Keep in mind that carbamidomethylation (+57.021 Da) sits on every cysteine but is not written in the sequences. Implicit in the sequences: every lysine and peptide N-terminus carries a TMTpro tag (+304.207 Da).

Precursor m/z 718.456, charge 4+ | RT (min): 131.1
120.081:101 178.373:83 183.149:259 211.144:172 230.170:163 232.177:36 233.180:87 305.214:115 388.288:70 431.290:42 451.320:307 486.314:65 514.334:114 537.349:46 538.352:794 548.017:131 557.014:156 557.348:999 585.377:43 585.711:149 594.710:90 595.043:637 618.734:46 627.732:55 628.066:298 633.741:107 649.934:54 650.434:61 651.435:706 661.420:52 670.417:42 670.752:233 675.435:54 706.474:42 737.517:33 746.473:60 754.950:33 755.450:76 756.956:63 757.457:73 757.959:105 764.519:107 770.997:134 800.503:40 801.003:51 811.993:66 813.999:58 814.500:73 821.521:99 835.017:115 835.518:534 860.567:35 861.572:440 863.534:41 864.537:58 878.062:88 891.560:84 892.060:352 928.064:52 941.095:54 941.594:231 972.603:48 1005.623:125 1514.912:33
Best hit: KKELEEIVQPIISK (confident, 99%)
Formula: C107[13C]28H232N22[15N]8O35 | Explained intensity: 71% | Bonds covered: 12 of 13 | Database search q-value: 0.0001 | Source protein: Endoplasmic reticulum chaperone BiP (Hspa5, P20029) | Residues: 621-634
Peak identities:
451.320,y1
538.352,y2
651.435,y3
764.519,y4
861.572,y5
431.290,y5++
737.517,b1
649.934,b3++
706.474,b4++
770.997,b5++
514.334,b5+++
835.518,b6++
557.348,b6+++
892.060,b7++
595.043,b7+++
941.594,b8++
628.066,b8+++
1005.623,b9++
670.752,b9+++
972.603,y6-NH3
486.314,y6-H2O++
183.149,internal-PI-CO
211.144,internal-PI
675.435,internal-KEL
305.214,whole tag
650.434,b3++ 13C

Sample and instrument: Taxonomy: Mus musculus. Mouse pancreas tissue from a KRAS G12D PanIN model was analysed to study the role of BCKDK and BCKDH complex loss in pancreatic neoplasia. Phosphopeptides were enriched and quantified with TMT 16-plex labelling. Sample conditions: material: pancreas tissue; extract: phosphopeptide enrichment (Fe-NTA). The peptides come from proteins digested with trypsin. Fragment spectra were generated by HCD and measured on Orbitrap Fusion Lumos.